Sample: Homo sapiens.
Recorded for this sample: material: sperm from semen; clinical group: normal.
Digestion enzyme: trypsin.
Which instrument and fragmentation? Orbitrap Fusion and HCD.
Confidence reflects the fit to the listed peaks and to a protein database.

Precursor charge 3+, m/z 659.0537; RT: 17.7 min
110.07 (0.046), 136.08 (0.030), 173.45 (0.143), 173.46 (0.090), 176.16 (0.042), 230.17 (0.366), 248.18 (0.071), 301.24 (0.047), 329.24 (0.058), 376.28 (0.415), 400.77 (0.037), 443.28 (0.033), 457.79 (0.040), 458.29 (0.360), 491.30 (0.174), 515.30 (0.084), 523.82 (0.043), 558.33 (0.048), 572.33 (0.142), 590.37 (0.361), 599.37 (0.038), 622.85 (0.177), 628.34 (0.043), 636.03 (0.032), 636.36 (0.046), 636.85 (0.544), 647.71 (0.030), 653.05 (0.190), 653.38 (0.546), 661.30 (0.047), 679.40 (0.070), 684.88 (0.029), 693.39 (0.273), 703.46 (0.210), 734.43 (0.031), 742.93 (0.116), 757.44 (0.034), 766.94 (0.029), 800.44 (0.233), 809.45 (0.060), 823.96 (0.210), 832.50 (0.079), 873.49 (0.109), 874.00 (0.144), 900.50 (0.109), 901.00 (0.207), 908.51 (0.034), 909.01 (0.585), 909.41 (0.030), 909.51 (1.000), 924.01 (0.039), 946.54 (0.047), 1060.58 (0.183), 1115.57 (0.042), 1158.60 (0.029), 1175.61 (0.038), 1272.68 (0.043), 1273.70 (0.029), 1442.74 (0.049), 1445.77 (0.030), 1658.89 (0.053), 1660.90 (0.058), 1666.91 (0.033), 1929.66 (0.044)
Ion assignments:
376.28,y(1)+
491.30,y(2)+
590.37,y(3)+
703.46,y(4)+
832.50,y(5)+
946.54,y(6)+
1060.58,y(7)+
1175.61,y(8)+
766.94,y(9)++
823.96,y(10)++
329.24,b(1)+
443.28,b(2)+
400.77,b(3)++
458.29,b(4)++
515.30,b(5)++
572.33,b(6)++
636.85,b(7)++
693.39,b(8)++
742.93,b(9)++
800.44,b(10)++
628.34,b(7)-NH3++
684.88,b(8)-NH3++
301.24,a(1)+
653.05,p-H2O+++
653.38,p-NH3+++
230.17,whole tag
Top hit: (tmt)-VNK(tmt)DNNEIVDK(tmt) (almost certain, 99%)
Mods: a TMT 6/10/11-plex tag on the N-terminus, a TMT 6/10/11-plex tag on K3 and a TMT 6/10/11-plex tag on K11; Elemental formula: C77[13C]12H150N19[15N]3O27; Theoretical neutral mass: 1974.1354 Da; Mass error: +1.9 ppm; Cleavages seen: 10 of 10; From protein: Active breakpoint cluster region-related protein (ABR, Q12979); Organism: Homo sapiens; Measured neutral mass: 1974.139 Da; Residues the ladder does not order: none